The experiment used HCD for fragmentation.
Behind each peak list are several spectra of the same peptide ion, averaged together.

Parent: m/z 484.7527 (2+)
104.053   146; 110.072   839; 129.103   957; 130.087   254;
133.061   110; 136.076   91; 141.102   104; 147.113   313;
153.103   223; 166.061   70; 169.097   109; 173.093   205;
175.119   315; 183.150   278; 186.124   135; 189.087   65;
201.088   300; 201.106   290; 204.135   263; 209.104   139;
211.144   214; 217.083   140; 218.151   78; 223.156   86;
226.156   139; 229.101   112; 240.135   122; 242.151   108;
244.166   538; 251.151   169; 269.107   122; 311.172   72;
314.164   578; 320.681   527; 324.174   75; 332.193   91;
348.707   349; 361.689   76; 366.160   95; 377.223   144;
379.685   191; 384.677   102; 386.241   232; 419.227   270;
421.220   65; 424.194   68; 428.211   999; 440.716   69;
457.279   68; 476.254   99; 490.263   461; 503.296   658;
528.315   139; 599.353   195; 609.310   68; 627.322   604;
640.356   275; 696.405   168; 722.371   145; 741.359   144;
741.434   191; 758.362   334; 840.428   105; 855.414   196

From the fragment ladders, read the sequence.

In neutral form, the 2+ precursor at m/z 484.7527 has a mass of 967.491 Da.

The y-ion series, read from the C-terminus, with a start of 19.018 (water plus a proton):
y1 147.113: +128.095 = K
y2 204.135: +57.022 = G
y 332.193: +128.058 = possibly Q, or A + G
y 419.227: +87.034 = S
y 490.263: +71.036 = A
y 627.322: +137.059 = H
y 758.362: +131.040 = M
y 855.414: +97.052 = P
From the final y ion to the whole peptide (MH+): 113.08 = L/I

What the steps support is LPMHAS[128.058]GK; they leave the rest open. L stands for leucine or isoleucine, which have the same mass.

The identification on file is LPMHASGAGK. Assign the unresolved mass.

Gap 128.058 -> GA (128.059)
The whole peptide comes to 967.491 Da, against 967.491 measured.

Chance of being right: 99%
Peak identities: 428.211 y9^2, 129.103 y1-18, 110.072 Imm-H, 627.322 y7, 314.164 y7^2, 490.263 y6, 758.362 y8, 147.113 y1, 201.106 int PM-28, 183.150 a2, 419.227 y5, 204.135 y2, 130.087 y1-17, 211.144 b2, 855.414 y9, 379.685 y8^2, 104.053 Imm-M, 209.104 int HA, 186.124 y2-18, 269.107 int MH, 229.101 int PM, 366.160 int PMH, 332.193 y4, 324.174 b3-18, 609.310 y7-18